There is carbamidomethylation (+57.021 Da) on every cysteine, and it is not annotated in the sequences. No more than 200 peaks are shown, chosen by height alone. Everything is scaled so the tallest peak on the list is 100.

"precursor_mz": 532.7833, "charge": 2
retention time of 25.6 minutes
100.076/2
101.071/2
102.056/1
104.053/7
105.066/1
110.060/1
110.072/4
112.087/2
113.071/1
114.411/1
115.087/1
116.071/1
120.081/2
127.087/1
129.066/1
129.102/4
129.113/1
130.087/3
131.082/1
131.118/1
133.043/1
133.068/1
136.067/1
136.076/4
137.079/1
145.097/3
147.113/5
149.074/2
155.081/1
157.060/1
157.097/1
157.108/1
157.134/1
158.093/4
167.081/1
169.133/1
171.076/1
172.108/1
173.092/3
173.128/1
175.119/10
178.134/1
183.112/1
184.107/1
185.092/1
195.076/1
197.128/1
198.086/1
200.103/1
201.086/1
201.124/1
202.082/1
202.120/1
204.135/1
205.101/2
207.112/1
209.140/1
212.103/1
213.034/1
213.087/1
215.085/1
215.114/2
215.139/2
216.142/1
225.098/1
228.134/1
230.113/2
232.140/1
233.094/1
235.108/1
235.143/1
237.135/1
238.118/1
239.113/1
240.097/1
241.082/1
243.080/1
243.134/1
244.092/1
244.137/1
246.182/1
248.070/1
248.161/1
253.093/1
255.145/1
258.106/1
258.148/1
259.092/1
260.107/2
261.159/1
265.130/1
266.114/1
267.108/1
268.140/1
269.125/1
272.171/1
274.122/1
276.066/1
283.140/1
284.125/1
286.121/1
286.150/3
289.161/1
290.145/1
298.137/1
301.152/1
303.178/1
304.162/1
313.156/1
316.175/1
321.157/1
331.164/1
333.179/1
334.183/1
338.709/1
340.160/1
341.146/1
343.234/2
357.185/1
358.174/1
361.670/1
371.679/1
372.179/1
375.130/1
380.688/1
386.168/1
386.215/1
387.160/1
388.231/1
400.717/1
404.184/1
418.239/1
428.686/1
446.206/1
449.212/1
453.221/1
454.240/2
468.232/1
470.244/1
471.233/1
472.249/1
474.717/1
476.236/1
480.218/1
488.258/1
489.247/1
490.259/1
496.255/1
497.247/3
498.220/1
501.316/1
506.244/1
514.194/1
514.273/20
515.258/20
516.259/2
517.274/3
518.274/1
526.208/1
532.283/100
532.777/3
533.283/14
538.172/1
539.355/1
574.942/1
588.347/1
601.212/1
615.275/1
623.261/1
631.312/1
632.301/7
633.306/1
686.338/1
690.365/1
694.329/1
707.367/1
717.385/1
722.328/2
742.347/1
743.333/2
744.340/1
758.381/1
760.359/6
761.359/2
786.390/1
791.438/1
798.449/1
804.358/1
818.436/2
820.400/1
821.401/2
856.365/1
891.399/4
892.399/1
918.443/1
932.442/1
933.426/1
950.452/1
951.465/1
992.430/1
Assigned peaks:
y1: 147.113
y1-H2O: 129.102
immonium H: 110.072
y1-NH3: 130.087
y3: 343.234
b6: 722.328
y5: 539.355
b4: 526.208
b8: 918.443
b6++: 361.670
a6: 694.329
y8++: 476.236
immonium C(cam): 133.043
y2: 246.182
b2: 274.122
y7: 791.438
b5: 623.261
y6++: 338.709
First choice: LCDHPVPVK
Confidence: 90%
Other contenders: none in contention
PTMs: only the fixed ones; Molecular formula: C47H77N13O13S; Theoretical neutral mass: 1063.5485 Da; Precursor error: +3.4 ppm; Share of listed intensity explained: 8%; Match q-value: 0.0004; Protein: Hemicentin-1 (HMCN1, Q96RW7); Residues: 4840-4848; Stretches of unproven order: none

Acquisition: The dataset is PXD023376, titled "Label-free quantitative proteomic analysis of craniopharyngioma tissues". Sampled organism(s): Homo sapiens. The sample: material: tumor tissue; clinical group: adamantinomatous craniopharyngioma. Peptides were produced with trypsin as the protease. Measured on Q Exactive Plus (HCD).